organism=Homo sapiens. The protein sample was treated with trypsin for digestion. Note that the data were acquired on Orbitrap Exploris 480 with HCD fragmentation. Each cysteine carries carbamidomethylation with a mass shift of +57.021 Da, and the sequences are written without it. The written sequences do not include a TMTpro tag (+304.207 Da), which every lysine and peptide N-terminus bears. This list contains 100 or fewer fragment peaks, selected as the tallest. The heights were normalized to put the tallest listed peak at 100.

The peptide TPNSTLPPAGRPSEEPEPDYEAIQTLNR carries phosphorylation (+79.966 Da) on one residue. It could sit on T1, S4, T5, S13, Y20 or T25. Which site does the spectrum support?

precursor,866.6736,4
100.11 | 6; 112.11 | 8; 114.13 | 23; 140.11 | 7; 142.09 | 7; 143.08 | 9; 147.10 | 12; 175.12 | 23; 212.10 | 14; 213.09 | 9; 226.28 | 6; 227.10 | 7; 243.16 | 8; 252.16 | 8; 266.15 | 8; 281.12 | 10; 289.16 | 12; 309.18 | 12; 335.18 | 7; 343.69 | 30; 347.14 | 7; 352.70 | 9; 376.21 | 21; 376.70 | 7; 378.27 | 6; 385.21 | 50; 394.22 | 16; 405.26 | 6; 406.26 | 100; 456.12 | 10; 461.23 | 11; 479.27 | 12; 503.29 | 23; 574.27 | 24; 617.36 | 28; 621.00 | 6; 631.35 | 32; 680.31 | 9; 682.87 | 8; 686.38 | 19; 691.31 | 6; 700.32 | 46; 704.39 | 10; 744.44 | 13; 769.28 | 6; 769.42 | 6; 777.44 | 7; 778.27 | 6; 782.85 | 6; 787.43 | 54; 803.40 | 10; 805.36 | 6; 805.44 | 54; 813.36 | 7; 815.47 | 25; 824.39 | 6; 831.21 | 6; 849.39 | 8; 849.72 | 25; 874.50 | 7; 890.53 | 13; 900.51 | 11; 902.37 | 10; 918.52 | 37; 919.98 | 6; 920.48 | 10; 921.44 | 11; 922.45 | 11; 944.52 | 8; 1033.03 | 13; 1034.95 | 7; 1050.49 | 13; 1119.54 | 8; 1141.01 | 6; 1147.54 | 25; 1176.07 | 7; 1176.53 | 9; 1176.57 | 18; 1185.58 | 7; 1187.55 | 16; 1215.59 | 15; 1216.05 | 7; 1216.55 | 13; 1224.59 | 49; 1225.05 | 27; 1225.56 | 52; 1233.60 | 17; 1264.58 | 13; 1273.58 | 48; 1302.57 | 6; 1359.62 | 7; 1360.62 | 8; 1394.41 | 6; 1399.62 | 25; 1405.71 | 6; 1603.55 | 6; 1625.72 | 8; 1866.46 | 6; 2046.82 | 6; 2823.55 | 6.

The answer is Y20, corresponding to TPNSTLPPAGRPSEEPEPDY(ph)EAIQTLNR. On the basis of y4 at 503.29, y5 at 631.35 and y7 at 815.47, the site that fits is Y20, not T25. When tested against y11^2 at 700.32, y9 at 1187.55 and y11 at 1399.62, the placement at Y20 holds and the placement at S13 does not. A modification at Y20 accounts for y11^2 at 700.32, b5 at 805.44 and y22^2 at 1273.58, whereas one at T5 does not.

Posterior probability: 0.99
Annotation: y1 = 175.12, internal PN = 212.10, internal PD = 213.09, internal EP = 227.10, internal PPA = 266.15, y2 = 289.16, a1 = 378.27, b1 = 406.26, internal PDY(ph) = 456.12, internal PPAGR = 479.27, y4 = 503.29, b3 = 617.36, y5 = 631.35, b4-H2O = 686.38, y11-H2O^2 = 691.31, y11^2 = 700.32, b4 = 704.39, y6 = 744.44, internal PDY(ph)EAI = 769.28, a5 = 777.44, b5-H2O = 787.43, b5 = 805.44, y13^2 = 813.36, y7 = 815.47, y22^3 = 849.39, a6 = 890.53, b6-H2O = 900.51, b6 = 918.52, b15^2 = 919.98, b15^2 iso1 = 920.48, y8 = 944.52, b17^2 = 1033.03, y19^2 = 1141.01, y20^2 = 1176.53, y9 = 1187.55, y21-H2O^2 = 1216.05, y21-NH3^2 = 1216.55, y21^2 = 1225.05, y21^2 iso1 = 1225.56, y22-H2O^2 = 1264.58, y22^2 = 1273.58, y10 = 1302.57, b22^2 = 1360.62, y11 = 1399.62, y13 = 1625.72